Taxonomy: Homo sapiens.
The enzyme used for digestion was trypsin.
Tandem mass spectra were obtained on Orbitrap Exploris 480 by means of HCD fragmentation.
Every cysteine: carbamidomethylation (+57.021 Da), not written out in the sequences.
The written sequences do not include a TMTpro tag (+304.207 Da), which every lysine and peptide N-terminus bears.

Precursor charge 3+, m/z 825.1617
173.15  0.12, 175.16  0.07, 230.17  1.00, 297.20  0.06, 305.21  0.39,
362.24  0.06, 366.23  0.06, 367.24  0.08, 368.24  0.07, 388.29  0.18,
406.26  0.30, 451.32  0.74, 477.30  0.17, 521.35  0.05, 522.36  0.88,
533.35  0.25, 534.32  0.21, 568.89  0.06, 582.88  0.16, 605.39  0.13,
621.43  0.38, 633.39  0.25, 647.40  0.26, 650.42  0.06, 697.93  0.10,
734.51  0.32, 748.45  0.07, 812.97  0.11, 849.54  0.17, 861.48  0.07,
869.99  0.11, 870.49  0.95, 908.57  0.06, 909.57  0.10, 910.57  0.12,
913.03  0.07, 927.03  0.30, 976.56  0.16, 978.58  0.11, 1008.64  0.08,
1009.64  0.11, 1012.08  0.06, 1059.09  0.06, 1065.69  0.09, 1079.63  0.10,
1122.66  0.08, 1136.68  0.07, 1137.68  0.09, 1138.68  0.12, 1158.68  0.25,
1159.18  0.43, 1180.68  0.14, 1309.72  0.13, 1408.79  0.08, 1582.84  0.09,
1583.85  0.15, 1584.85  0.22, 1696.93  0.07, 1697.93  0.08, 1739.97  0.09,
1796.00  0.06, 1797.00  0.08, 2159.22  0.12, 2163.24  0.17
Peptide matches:
1. TAGVKVETTEDLVAK: 0.99
Molecular formula: C91[13C]21H192N20[15N]6O34 | Monoisotopic mass: 2472.4621 Da | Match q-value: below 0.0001 | From protein: Electron transfer flavoprotein subunit beta (ETFB, P38117) | Organism: Homo sapiens | Order not fixed by the main ion series: none
Peak labels:
870.49,b11++
522.36,y2
451.32,y1
305.21,intact tag
621.43,y3
734.51,y4
406.26,b1
927.03,b12++
647.40,b7++
633.39,b4
533.35,b5++
534.32,b3
849.54,y5
477.30,b2
582.88,b6++
976.56,b13++
1180.68,y8
1309.72,y9
605.39,a4
812.97,b10++
978.58,y6
1079.63,y7
697.93,b8++
1065.69,b5
1739.97,b11
1408.79,y10
748.45,b9++
861.48,b11-H2O++
1012.08,b14++